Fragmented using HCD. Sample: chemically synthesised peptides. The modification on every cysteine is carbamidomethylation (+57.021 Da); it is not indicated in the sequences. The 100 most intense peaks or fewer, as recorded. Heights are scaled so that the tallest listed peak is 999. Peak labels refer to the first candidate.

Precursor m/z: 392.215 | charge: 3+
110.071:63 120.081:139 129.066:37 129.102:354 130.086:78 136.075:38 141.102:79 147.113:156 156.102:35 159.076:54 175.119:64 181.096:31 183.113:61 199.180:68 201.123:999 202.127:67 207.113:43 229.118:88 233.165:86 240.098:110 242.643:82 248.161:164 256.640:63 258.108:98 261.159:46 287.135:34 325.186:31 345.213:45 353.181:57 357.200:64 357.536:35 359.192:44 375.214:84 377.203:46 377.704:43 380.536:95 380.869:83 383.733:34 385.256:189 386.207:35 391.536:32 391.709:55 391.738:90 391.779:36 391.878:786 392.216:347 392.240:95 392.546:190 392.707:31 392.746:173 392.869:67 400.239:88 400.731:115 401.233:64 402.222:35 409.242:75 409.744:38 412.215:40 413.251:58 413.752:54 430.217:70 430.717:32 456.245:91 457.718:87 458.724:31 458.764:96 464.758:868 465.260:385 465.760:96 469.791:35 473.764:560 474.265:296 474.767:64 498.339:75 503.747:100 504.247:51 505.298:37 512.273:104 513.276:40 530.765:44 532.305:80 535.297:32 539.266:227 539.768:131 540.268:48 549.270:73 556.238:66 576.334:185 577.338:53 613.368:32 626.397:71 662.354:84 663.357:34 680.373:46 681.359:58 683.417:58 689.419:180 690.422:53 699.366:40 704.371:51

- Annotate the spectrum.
  129.102 -> y1-H2O+, 130.086 -> y1-NH3+, 147.113 -> y1+, 201.123 -> a2+, 202.127 -> a2+ isotope, 229.118 -> b2+, 240.098 -> EQ-H2O internal, 248.161 -> y2+, 258.108 -> EQ internal, 345.213 -> y6++, 359.192 -> y3-H2O+, 377.203 -> y3+, 392.216 -> prec+++, 400.239 -> y7-H2O++, 400.731 -> y7-NH3++, 401.233 -> y7-NH3++ isotope, 409.242 -> y7++, 409.744 -> y7++ isotope, 464.758 -> y8-H2O++, 465.260 -> y8-H2O++ isotope, 465.760 -> y8-H2O++ 2nd isotope, 473.764 -> y8++, 474.265 -> y8++ isotope, 474.767 -> y8++ 2nd isotope, 505.298 -> y4+, 576.334 -> y5+, 577.338 -> y5+ isotope, 689.419 -> y6+, 690.422 -> y6+ isotope

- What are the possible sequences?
  DIEQIAKETK, 99%

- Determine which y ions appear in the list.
  y1, y2, y3, y4, y5, y6, y7 and y8.

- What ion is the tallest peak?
  That's a2+ at m/z 201.123, in other words the first 2 residues (DI), charge 1+, minus CO.